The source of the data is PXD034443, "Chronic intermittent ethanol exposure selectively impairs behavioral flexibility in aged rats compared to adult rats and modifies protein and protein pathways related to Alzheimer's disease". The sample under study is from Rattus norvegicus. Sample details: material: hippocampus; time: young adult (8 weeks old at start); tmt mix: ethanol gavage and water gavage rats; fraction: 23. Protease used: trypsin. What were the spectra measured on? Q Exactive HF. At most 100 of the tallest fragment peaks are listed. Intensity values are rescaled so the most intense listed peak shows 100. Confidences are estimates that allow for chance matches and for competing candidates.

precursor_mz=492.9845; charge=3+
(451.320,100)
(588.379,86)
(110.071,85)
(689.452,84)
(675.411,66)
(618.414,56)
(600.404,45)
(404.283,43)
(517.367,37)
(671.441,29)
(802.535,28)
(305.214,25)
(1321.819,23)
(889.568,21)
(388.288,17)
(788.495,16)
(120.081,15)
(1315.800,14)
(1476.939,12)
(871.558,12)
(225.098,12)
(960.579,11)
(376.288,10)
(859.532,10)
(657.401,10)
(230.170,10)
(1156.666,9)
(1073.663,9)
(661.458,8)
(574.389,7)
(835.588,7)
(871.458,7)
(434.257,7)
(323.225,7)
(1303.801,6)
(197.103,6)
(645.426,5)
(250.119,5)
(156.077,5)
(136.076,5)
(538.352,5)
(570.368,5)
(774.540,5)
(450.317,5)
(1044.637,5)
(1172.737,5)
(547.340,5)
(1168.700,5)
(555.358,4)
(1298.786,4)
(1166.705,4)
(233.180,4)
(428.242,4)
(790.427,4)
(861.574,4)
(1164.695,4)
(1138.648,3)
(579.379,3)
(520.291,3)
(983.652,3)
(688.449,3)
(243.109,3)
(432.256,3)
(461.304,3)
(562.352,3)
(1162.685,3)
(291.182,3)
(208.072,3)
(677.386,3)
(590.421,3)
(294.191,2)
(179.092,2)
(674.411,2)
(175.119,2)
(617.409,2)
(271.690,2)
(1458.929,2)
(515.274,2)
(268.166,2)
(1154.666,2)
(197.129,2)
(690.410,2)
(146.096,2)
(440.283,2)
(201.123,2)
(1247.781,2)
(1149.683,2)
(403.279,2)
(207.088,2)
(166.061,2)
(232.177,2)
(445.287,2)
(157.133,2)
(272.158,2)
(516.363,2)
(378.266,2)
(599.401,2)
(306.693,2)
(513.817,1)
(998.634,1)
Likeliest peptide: (+304.21)-VLTALSHK(+304.21), probability 0.99
Modified residues: a TMTpro tag on the N-terminus and a TMTpro tag on K8
Formula: C55[13C]14H119N13[15N]4O17
Calculated monoisotopic mass: 1475.9321 Da
Intensity explained: 74%
Species: Rattus norvegicus
Neutral mass: 1475.932 Da
Matched peaks: 451.320 [y1], 588.379 [y2], 675.411 [y3], 788.495 [y4], 859.532 [y5], 960.579 [y6], 1073.663 [y7], 404.283 [b1], 517.367 [b2], 618.414 [b3], 689.452 [b4], 802.535 [b5], 889.568 [b6], 513.817 [b7^2], 570.368 [y2-H2O], 657.401 [y3-H2O], 600.404 [b3-H2O], 671.441 [b4-H2O], 871.558 [b6-H2O], 376.288 [a1], 590.421 [a3], 661.458 [a4], 774.540 [a5], 861.574 [a6], 1476.939 [p], 197.103 [int(SH-CO)], 201.123 [int(LS)], 207.088 [int(SH-H2O)], 225.098 [int(SH)], 272.158 [int(ALS)], 110.071 [H immonium], 305.214 [tag ion]